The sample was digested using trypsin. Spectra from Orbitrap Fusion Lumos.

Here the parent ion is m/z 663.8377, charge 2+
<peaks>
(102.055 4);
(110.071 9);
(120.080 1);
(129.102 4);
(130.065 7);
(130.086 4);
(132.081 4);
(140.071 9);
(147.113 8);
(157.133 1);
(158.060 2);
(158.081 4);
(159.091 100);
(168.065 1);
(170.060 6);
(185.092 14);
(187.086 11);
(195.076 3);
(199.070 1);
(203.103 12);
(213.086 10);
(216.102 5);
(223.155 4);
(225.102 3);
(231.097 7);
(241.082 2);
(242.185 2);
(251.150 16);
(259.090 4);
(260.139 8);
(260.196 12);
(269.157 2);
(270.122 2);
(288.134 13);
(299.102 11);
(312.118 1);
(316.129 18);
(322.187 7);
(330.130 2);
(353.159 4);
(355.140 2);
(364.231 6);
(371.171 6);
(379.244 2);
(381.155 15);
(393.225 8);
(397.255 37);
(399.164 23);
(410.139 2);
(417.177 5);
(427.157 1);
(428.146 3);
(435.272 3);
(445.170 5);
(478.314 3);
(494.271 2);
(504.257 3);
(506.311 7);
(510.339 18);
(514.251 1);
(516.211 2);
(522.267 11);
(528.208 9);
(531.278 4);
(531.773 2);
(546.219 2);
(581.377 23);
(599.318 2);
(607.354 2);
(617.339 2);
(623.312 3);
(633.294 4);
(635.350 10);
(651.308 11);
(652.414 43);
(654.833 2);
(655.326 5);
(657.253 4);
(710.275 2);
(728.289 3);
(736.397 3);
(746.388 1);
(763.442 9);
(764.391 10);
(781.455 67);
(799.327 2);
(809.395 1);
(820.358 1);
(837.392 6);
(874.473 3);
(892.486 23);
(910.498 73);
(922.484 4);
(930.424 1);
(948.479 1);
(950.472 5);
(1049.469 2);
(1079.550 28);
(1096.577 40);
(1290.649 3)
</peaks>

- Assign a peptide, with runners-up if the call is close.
  1) ETWEEAALHLK - 99%

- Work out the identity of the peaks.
  159.09 Imm-W, 910.50 y8, 781.46 y7, 652.41 y6, 1096.58 y9, 397.26 y3, 1079.55 y9-NH3, 399.16 b3-H2O, 581.38 y5, 892.49 y8-H2O, 510.34 y4, 316.13 internal WE, 251.15 internal LH, 288.13 internal TW, 260.20 y2, 203.10 a2, 213.09 b2-H2O, 528.21 b4-H2O, 110.07 Imm-H, 763.44 y7-H2O, 147.11 y1, 260.14 internal TW-CO, 393.23 internal AALH, 231.10 b2, 322.19 internal ALH, 364.23 internal LHL, 445.17 internal WEE, 417.18 b3, 655.33 parent-NH3++, 657.25 b5-H2O, 259.09 internal EE, 223.16 internal LH-CO, 129.10 y1-H2O, 130.09 y1-NH3, 102.06 a1, 435.27 internal ALHL, 728.29 b6-H2O, 379.24 y3-H2O, 270.12 internal TW-H2O, 546.22 b4, 654.83 parent-H2O++, 799.33 b7-H2O, 330.13 internal EEA, 516.21 internal WEEA, 241.08 internal EE-H2O, 242.19 y2-H2O, 1049.47 b9-H2O, 599.32 y10++, 427.16 internal WEE-H2O, 930.42 b8, 312.12 internal EEA-H2O

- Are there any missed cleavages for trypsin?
  Missed cleavages: none.